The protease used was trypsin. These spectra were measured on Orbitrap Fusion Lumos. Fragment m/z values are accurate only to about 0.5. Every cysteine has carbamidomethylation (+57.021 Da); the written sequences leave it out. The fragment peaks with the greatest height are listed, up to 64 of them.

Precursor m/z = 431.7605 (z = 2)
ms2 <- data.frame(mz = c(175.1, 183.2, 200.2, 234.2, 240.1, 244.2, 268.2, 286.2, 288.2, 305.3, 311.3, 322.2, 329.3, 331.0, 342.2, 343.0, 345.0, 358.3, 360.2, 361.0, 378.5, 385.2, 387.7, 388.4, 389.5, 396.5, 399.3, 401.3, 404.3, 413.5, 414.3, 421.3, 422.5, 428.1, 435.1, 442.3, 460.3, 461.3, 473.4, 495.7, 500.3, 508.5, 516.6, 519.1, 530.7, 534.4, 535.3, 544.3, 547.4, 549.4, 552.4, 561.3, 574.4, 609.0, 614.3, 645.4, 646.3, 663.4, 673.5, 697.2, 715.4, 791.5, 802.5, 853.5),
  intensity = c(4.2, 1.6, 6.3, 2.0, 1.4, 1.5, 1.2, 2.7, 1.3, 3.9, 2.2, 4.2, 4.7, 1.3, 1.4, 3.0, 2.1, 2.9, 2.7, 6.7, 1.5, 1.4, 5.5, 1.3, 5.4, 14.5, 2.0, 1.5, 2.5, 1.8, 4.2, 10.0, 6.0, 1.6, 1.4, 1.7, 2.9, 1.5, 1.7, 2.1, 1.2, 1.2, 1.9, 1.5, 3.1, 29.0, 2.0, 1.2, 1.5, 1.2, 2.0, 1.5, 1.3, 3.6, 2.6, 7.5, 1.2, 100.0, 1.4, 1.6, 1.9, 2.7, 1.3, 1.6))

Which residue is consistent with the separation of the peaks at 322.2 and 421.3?
Observed 99.1, residue mass 99.1, matched to valine (V).

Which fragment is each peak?
- y1+, 175.1
- b2+, 200.2
- y2-NH3+, 305.3
- b3-H2O+, 311.3
- y2+, 322.2
- b3+, 329.3
- y6++, 396.5
- y3-NH3+, 404.3
- a4+, 414.3
- y3+, 421.3
- y4+, 534.4
- y4+ isotope, 535.3
- y5-H2O+, 645.4
- y5-H2O+ isotope, 646.3
- y5+, 663.4
- y6+, 791.5

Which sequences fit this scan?
AKELVFR
Estimated probability: 99%

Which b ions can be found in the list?
b2 and b3.

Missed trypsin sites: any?
1 in total, after K2.